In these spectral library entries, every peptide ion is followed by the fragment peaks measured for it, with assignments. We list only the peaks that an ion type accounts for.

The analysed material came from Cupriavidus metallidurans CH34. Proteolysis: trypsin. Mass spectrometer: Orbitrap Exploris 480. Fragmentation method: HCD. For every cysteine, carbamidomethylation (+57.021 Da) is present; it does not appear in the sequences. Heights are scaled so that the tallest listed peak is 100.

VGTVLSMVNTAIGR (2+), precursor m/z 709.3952
157.097 | 9 b2; 175.119 | 21 y1; 232.140 | 10 y2; 240.134 | 45 b3-H2O;
258.144 | 27 b3; 339.203 | 10 b4-H2O; 345.222 | 10 y3; 371.231 | 13 int GTVL;
631.350 | 21 y6; 730.422 | 24 y7; 861.456 | 25 y8; 948.492 | 100 y9;
1061.574 | 57 y10; 1160.646 | 8 y11; 1318.701 | 6 y13
How sure: near certain

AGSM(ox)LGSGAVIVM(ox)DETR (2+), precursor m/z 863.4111
175.119 | 29 y1; 259.141 | 18 y2-NH3; 276.167 | 16 y2; 292.095 | 23 int GSM(ox);
345.123 | 37 b4-H2O; 363.135 | 40 b4; 412.221 | 21 b5-CH4SO; 667.267 | 23 y5;
702.347 | 20 y6-CH4SO; 766.338 | 42 y6; 879.426 | 32 y7; 978.494 | 34 y8;
1042.553 | 48 y10-CH4SO; 1049.517 | 20 y9; 1106.566 | 30 y10; 1186.609 | 100 y12-CH4SO;
1193.594 | 19 y11; 1250.590 | 84 y12; 1299.690 | 42 y13-CH4SO; 1363.677 | 25 y13
How sure: near certain

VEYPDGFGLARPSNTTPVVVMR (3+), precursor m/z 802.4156
175.119 | 14 y1; 185.092 | 5 int PS; 201.123 | 46 a2; 213.086 | 14 int PD;
229.118 | 71 b2; 270.109 | 8 int PDG; 672.023 | 7 y19+++; 700.411 | 22 y6;
714.392 | 10 y13++; 799.446 | 34 y15++; 872.983 | 11 y16++; 901.488 | 62 y17++;
950.498 | 6 y18-NH3++; 959.001 | 43 y18++; 999.017 | 10 y19-NH3++; 1007.529 | 100 y19++;
1089.063 | 24 y20++; 1153.579 | 5 y21++; 1200.642 | 10 y11
How sure: near certain

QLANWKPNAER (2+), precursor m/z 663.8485
158.093 | 3 y1-NH3; 159.092 | 14 immonium W; 175.119 | 23 y1; 186.087 | 8 int AN;
212.103 | 3 int PN; 214.155 | 29 a2; 224.140 | 14 b2-H2O; 225.124 | 5 b2-NH3;
242.150 | 13 b2; 295.176 | 5 b3-H2O; 296.160 | 7 b3-NH3; 301.128 | 4 int NW;
313.188 | 11 b3; 315.181 | 5 int WK; 372.166 | 4 int ANW; 375.199 | 4 y3;
409.222 | 7 b4-H2O; 410.203 | 5 b4-NH3; 427.233 | 3 b4; 489.242 | 3 y4;
507.759 | 6 y8++; 543.279 | 6 y9++; 569.266 | 8 y5-NH3; 586.294 | 100 y5;
595.302 | 3 b5-H2O; 599.820 | 4 y10++; 654.846 | 14 p-H2O++; 655.343 | 23 p-NH3++;
714.388 | 33 y6; 900.466 | 22 y7; 997.484 | 5 y8-NH3; 1014.510 | 21 y8;
1085.550 | 39 y9; 1198.637 | 3 y10
How sure: near certain

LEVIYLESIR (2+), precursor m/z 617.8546
136.075 | 24 immonium Y; 158.092 | 19 y1-NH3; 173.128 | 14 int SI-CO; 175.119 | 66 y1;
185.165 | 15 int VI-CO; 201.124 | 21 int SI; 213.159 | 12 int VI; 215.139 | 63 a2;
243.134 | 100 b2; 288.201 | 8 y2; 342.202 | 24 b3; 375.233 | 12 y3;
487.256 | 9 y4-NH3; 504.277 | 19 y4; 505.269 | 8 int EVIY; 780.424 | 67 y6;
893.508 | 45 y7; 992.582 | 33 y8; 1121.630 | 10 y9
How sure: near certain

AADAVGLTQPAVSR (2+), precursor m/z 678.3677
143.081 | 15 b2; 143.118 | 6 int AV-CO; 171.113 | 4 int AV; 175.119 | 6 y1;
187.071 | 9 int AD; 187.108 | 3 int VS; 240.098 | 3 b3-H2O; 258.108 | 51 b3;
262.151 | 6 y2; 286.139 | 5 int DAV; 301.152 | 14 a4; 329.145 | 37 b4;
357.178 | 10 int ADAV; 400.220 | 6 a5; 428.213 | 7 b5; 485.234 | 4 b6;
512.276 | 6 y5-NH3; 529.310 | 28 y5; 657.366 | 10 y6; 758.412 | 33 y7;
871.496 | 11 y8; 928.519 | 100 y9; 1027.582 | 18 y10; 1098.633 | 5 y11
How sure: near certain